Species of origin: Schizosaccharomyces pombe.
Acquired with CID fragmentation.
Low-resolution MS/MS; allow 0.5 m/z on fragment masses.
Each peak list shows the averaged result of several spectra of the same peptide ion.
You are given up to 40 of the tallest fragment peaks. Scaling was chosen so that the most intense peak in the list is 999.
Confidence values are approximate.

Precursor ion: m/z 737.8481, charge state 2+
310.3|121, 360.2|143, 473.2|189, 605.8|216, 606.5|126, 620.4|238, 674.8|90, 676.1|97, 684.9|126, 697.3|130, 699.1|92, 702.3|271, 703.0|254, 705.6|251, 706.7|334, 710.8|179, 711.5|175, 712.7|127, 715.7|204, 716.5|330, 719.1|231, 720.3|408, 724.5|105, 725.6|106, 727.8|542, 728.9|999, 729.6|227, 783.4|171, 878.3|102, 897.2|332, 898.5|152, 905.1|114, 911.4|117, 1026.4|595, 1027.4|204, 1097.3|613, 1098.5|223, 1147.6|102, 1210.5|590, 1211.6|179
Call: YTLAENYFYYK
Probability: 99%
Modified residues: none
Formula: C73H95N13O20
Monoisotopic mass: 1473.6816 Da
Share of listed intensity explained: 52%
Source protein: ABC1 family protein MCP2 homolog (SPBC15C4.02, O60111)
Residues: 543-553
Stretches of unproven order: Y1-T2, Y10-K11
Peak identities: 728.9 (precursor-H2O 2+); 1097.3 (y8); 1026.4 (y7); 1210.5 (y9); 897.2 (y6); 620.4 (y4); 729.6 (precursor-NH3 2+); 1098.5 (y8 13C); 605.8 (y9 2+); 1027.4 (y7 13C); 473.2 (y3); 1211.6 (y9 13C); 783.4 (y5); 360.2 (b3-H2O); 310.3 (y2); 1147.6 (b9-H2O)